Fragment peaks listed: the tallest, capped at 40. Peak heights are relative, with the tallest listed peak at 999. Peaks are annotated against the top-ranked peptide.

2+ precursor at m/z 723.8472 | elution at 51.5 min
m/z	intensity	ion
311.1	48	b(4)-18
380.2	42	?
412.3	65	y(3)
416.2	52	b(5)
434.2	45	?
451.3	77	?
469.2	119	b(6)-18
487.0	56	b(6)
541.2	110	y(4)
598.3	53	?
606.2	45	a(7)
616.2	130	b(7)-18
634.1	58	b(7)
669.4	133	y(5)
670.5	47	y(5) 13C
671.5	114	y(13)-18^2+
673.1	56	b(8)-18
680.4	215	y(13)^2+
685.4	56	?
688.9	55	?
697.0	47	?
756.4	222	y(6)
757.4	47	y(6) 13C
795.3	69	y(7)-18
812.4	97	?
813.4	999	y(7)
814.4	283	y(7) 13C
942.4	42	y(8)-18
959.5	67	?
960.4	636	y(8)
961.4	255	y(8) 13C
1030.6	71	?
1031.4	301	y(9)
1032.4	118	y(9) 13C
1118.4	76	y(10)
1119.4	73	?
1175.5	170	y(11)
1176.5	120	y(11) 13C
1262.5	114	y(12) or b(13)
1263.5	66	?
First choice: SPSGSAFGSQENLR[Label:13C(6)15N(4)]
Assignment confidence: 0.99
Other contenders: none
Elemental formula: C53[13C]6H93N15[15N]4O23
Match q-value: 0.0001
From protein: Dedicator of cytokinesis protein 7 (DOCK7, Q96N67)
Residues: 1430-1443
Protein's organism: Homo sapiens
Precursor neutral mass: 1445.680 Da
Stretches of unproven order: P2-S3, N12-R14

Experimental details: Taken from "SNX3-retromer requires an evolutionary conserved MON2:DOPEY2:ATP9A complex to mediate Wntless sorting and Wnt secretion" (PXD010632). The biological material was derived from Homo sapiens. Conditions of this sample: strain: RPE-1; material: cell lysate; extract: GFP nanotrap immunoprecipitation; silac channels: GFP (light), GFP-SNX3 (medium), GFP-SNX12 (heavy). Digested with trypsin. The instrument was LTQ Orbitrap Velos, and the fragmentation method was CID. Expect fragment mass errors of up to 0.5 m/z.